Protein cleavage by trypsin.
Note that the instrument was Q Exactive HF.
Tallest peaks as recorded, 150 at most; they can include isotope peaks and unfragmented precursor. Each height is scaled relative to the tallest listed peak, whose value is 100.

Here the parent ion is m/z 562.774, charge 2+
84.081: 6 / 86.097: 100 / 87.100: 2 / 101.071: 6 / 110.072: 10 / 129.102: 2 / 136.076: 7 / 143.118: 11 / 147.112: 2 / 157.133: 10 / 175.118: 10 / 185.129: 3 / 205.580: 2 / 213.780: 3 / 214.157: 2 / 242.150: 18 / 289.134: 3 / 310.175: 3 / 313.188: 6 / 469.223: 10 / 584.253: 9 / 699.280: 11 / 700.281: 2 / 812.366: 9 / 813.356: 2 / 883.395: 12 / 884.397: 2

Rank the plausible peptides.
GAIAIDDYMR [confident, 99%]

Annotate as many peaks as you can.
m/z 86.097: immonium L/I
m/z 87.100: immonium L/I isotope
m/z 101.071: a2
m/z 136.076: immonium Y
m/z 157.133: internal AI-CO
m/z 175.118: y1
m/z 185.129: internal AI
m/z 214.157: a3
m/z 242.150: b3
m/z 289.134: y2-NH3
m/z 313.188: b4
m/z 469.223: y3
m/z 584.253: y4
m/z 699.280: y5
m/z 700.281: y5 isotope
m/z 812.366: y6
m/z 883.395: y7
m/z 884.397: y7 isotope

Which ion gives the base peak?
What appears at m/z 86.097 is immonium L/I, namely the immonium ion of leucine or isoleucine.

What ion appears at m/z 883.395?
The peak at m/z 883.395 comes from y7, that is, the last 7 residues (AIDDYMR), charge 1+.